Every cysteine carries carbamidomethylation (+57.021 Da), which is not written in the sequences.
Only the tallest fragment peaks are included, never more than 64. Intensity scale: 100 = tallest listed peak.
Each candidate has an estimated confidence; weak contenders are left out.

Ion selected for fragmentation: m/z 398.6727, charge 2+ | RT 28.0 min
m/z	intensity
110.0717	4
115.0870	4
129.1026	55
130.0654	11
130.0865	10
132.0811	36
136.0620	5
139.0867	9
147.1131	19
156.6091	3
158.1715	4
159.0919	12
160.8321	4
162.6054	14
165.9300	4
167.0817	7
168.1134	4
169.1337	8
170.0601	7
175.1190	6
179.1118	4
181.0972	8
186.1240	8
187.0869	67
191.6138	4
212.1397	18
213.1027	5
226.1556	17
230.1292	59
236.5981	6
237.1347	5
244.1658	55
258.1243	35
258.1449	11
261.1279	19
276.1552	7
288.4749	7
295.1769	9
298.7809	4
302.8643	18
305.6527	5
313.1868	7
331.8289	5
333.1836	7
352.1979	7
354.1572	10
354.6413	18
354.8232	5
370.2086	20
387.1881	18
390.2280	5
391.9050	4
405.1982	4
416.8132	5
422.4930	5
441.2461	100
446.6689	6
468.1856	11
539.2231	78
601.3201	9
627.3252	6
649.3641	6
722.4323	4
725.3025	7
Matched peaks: {"y1": 147.11, "y2": 244.17, "y4": 468.19, "y5": 539.22, "y6": 725.30, "b2": 258.12, "y1-H2O": 129.10, "y1-NH3": 130.09, "y2-H2O": 226.16, "y3-H3PO4": 313.19, "y4-H3PO4": 370.21, "y5-H3PO4": 441.25, "y6-H3PO4": 627.33, "y6-NH3(2+)": 354.64, "a2": 230.13, "immonium W": 159.09}
Rank 1: AWAGS[Phospho]PK, probability 0.99
Calculated mass: 795.3317 Da
Precursor error: -1.0 ppm
Intensity explained: 54%
Bond coverage: 5 of 6
From protein: D-3-phosphoglycerate dehydrogenase (PHGDH, O43175)
Location: 345-351
Observed mass: 795.331 Da
Order not fixed by the main ion series: G4-S5

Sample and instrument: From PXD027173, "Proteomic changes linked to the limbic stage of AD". Taxon: Homo sapiens. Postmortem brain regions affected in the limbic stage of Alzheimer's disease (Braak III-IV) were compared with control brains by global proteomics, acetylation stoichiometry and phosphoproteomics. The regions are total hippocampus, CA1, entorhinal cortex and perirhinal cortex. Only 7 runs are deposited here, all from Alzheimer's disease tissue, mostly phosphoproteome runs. Experimental condition: material: brain tissue, entorhinal cortex; clinical group: Alzheimer's disease (Braak stage III-IV); extract: Fe(III)-IMAC phosphopeptide enrichment. Proteolysis: trypsin. MS instrument: Q Exactive HF | fragmentation: HCD.